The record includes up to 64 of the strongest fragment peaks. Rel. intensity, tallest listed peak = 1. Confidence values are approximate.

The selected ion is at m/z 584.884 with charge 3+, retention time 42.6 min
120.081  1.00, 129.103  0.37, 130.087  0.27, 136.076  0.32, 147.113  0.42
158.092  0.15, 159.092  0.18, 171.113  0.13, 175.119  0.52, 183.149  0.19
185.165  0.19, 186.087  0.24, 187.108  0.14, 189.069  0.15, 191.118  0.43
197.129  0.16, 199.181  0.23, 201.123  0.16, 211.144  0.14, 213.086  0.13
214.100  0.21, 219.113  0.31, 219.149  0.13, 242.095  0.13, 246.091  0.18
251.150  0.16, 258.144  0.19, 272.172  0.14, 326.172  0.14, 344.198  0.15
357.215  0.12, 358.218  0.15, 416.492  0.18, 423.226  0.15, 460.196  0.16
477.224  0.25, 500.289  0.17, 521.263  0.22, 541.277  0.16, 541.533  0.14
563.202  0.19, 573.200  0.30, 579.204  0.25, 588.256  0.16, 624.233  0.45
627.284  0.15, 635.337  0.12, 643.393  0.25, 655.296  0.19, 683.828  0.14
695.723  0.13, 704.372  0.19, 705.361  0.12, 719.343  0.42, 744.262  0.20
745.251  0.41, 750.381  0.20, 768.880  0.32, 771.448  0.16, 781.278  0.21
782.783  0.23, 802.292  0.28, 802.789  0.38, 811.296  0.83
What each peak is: 175.119: y(1), 477.224: y(4), 624.233: y(12)++, 782.783: y(15)++, 811.296: y(16)++, 189.069: b(2), 246.091: b(3), 158.092: y(1)-NH3, 460.196: y(4)-NH3, 802.292: y(16)-H2O++, 802.789: y(16)-NH3++, 579.204: precursor-NH3+++, 120.081: Imm-F
Top candidate: MGGMEGPFGGGMENMGR and a calcium ion in place of two protons (+37.947 Da), position not fixed by the fragments
Match probability: 0.40
Could also be: none found

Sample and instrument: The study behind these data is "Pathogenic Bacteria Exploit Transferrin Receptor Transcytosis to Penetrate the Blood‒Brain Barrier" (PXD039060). Sample: Homo sapiens. Proteins were subjected to digestion with trypsin. Fragment spectra were generated by HCD and measured on Q Exactive HF.